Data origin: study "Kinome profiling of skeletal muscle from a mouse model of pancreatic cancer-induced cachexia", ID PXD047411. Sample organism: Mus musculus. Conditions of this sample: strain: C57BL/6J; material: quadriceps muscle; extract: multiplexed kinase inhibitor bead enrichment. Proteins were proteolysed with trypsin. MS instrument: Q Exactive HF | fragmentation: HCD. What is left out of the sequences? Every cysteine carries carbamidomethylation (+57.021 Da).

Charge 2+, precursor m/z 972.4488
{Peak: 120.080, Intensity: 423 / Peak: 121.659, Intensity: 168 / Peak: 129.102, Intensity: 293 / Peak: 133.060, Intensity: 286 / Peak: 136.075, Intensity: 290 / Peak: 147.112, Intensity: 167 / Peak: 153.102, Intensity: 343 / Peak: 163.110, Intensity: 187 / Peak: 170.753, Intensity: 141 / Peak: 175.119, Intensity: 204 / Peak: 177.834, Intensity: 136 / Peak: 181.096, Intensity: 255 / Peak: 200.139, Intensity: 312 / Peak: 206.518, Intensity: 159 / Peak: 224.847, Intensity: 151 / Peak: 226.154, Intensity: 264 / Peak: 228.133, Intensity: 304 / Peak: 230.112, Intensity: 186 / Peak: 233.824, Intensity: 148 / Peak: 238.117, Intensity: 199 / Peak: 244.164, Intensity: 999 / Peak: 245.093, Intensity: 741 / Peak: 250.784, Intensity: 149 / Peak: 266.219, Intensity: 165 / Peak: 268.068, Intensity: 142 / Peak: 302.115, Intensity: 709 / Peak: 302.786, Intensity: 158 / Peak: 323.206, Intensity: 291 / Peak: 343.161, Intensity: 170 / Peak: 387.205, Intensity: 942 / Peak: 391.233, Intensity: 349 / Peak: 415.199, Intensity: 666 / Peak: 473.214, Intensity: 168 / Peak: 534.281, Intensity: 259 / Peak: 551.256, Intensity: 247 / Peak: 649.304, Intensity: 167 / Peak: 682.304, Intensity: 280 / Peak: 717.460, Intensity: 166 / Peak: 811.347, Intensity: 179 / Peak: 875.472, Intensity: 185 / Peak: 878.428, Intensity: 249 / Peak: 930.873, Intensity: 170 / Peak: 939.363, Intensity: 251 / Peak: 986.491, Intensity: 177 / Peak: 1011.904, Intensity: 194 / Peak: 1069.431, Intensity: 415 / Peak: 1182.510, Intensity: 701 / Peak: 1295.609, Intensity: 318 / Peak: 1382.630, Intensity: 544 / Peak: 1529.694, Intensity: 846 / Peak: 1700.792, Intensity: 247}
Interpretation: P[Oxidation]MGIFSILEEECMFPK - 0.50; or PM[Oxidation]GIFSILEEECMFPK - 0.50
Observed mass: 1942.883 Da
Marked peaks (first sequence):
- y(2), 244.164
- a(4), 387.205
- y(12), 1529.694
- b(2), 245.093
- b(3), 302.115
- y(9), 1182.510
- b(4), 415.199
- y(11), 1382.630
- imm. F, 120.080
- y(8), 1069.431
- y(3), 391.233
- y(10), 1295.609
- y(1)-H2O, 129.102
- y(5), 682.304
- y(2)-H2O, 226.154
- b(8), 875.472
- y(6), 811.347
- b(9)-H2O, 986.491
- y(1), 147.112
- b(6), 649.304